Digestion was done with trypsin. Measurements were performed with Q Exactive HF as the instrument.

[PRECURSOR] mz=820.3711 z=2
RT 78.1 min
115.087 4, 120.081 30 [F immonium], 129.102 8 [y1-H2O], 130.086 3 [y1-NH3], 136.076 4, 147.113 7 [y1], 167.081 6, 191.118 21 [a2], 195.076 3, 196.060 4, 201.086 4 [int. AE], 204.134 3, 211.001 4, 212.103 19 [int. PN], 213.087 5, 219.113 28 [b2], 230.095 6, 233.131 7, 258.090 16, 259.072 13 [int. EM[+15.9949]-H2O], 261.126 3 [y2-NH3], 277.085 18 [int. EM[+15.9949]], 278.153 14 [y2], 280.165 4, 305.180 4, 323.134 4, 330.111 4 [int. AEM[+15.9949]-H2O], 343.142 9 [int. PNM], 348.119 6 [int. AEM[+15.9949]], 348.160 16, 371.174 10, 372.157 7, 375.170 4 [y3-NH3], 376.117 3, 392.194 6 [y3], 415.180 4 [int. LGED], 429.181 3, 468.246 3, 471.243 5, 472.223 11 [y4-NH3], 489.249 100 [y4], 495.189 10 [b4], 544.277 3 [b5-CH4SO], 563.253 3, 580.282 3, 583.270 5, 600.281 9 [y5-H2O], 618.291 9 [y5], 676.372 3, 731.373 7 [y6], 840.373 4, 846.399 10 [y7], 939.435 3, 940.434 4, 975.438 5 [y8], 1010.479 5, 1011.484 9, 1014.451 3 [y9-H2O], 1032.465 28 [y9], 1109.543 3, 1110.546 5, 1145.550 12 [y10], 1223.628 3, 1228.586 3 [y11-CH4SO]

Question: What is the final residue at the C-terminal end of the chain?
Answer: K = lysine.

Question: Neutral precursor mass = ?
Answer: With 1.00728 as the proton mass, (m/z − 1.00728) × 2 = 1638.728 Da.

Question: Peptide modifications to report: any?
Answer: Yes; oxidation on M4.

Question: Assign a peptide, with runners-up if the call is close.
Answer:
- FAEM[+15.9949]LGEDLEPNMK (99%)

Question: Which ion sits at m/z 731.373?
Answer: m/z: 731.373 | Ion: y6 | Description: the last 6 residues (LEPNMK), charge 1+

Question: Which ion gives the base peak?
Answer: It is y4 at m/z 489.249: the last 4 residues (PNMK), charge 1+.

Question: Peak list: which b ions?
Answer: b2 and b4.

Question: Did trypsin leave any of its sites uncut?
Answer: No site was missed.